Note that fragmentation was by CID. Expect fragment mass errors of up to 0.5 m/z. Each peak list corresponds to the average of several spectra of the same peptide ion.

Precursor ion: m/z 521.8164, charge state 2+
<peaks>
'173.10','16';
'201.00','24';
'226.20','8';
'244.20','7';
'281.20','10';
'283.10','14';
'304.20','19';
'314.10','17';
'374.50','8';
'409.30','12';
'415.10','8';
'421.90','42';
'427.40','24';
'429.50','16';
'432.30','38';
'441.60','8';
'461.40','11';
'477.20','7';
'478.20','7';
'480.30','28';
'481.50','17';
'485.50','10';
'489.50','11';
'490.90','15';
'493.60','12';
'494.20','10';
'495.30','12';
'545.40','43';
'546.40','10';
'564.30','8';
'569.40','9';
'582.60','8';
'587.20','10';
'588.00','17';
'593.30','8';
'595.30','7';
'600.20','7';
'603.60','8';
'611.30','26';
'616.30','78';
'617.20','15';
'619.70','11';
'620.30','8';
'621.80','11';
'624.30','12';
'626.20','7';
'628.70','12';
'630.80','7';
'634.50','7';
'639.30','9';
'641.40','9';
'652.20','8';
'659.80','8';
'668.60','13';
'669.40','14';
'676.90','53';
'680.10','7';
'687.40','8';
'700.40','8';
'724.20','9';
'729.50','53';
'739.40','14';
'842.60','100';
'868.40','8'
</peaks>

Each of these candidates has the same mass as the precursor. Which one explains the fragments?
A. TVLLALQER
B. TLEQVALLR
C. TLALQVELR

The peptide is TVLLALQER (A). Number of matched b and y ions: 13 for A, 2 for B and 3 for C.

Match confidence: very high, 99%
Annotated peaks: 304.20 (y2), 432.30 (y3), 545.40 (y4), 616.30 (y5), 729.50 (y6), 842.60 (y7), 421.90 (y7^2), 201.00 (b2), 314.10 (b3), 427.40 (b4), 611.30 (b6), 739.40 (b7), 868.40 (b8), 415.10 (y3-NH3), 409.30 (b4-H2O), 480.30 (b5-H2O), 173.10 (a2), 546.40 (y4 iso1), 617.20 (y5 iso1)